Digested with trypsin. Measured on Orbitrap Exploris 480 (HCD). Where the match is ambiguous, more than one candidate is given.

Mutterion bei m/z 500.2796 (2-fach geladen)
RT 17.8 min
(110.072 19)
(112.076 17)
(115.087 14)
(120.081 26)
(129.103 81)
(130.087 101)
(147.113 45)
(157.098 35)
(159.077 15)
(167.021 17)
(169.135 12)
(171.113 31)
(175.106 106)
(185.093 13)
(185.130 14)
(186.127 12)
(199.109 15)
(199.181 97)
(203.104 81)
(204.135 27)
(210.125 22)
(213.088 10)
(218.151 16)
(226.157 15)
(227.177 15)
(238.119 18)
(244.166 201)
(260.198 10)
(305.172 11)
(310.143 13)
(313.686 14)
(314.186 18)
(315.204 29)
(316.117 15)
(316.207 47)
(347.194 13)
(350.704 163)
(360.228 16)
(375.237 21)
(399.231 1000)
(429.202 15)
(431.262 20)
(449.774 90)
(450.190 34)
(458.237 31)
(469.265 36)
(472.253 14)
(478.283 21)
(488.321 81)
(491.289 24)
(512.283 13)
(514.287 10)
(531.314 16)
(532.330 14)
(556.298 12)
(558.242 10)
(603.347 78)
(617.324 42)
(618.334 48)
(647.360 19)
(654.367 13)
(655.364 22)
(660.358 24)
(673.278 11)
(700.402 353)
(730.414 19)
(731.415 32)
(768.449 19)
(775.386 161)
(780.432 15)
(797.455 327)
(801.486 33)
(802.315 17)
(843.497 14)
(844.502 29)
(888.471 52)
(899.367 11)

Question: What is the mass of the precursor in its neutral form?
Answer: 998.545 Da, i.e. (m/z − 1.00728) × 2.

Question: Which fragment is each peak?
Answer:
m/z 171.113: internal TP-CO
m/z 175.106: a2
m/z 185.093: b2-H2O
m/z 199.109: internal TP
m/z 199.181: internal II-CO
m/z 203.104: b2
m/z 213.088: internal PD
m/z 227.177: internal II
m/z 310.143: internal PPD
m/z 350.704: y6²⁺
m/z 375.237: y3
m/z 399.231: y7²⁺
m/z 488.321: y4
m/z 603.347: y5
m/z 700.402: y6
m/z 780.432: y7-NH3
m/z 797.455: y7

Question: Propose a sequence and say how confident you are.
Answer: TTPPDIISR
Confidence: 99%
Other possibilities: none